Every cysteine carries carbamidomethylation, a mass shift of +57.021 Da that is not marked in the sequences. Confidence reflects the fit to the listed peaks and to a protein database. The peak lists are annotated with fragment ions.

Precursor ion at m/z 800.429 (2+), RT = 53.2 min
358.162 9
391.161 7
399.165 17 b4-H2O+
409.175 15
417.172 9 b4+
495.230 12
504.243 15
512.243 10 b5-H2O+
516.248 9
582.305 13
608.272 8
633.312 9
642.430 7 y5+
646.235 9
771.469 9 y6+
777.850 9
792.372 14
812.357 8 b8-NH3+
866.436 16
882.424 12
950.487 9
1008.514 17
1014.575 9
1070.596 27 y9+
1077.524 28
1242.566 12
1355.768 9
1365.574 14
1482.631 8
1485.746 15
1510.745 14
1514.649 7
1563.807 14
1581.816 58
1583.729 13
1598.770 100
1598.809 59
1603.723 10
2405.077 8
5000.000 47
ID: NTNSIGNQELQLLR, probability 0.90
PTMs: none; Theoretical neutral mass: 1598.8376 Da; Matched intensity: 12%; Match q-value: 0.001; Neutral mass: 1598.843 Da

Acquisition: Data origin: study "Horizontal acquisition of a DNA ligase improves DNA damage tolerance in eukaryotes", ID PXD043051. Sampled organism(s): Adineta vaga. Sample conditions: material: whole animal soluble protein extract. The peptides result from digestion with trypsin. Acquisition was done on timsTOF Pro.